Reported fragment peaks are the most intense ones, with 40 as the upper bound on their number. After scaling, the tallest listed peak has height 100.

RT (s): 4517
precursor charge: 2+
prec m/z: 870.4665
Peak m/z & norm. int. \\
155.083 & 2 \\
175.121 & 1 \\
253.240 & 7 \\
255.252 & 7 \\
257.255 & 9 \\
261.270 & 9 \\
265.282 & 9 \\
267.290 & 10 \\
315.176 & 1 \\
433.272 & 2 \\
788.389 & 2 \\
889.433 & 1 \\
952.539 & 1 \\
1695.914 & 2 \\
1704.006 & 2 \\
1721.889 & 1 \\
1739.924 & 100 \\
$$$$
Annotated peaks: 175.12 y1; 788.39 y8; 889.43 y9; 433.27 b1; 952.54 b6; 1739.92 prec
Sequences that fit:
1. [TMTpro]-QYALATPGATGETR: 90%
Formula: C69[13C]7H123N19[15N]2O25 | Theoretical neutral mass: 1738.9175 Da | Error: +0.6 ppm | Backbone bonds with an ion: 4 of 13 | Measured neutral mass: 1738.918 Da

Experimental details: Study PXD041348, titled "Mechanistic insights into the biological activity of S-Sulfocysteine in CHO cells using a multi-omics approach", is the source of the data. The sample derives from Cricetulus griseus. Conditions of this sample: run type: fraction series; strain: CHO-K1 GS; material: cells; extract: tryptic peptides, high pH reversed-phase fraction; fraction: fraction 2. Cleavage enzyme: trypsin. Mass spectrometer: timsTOF Pro.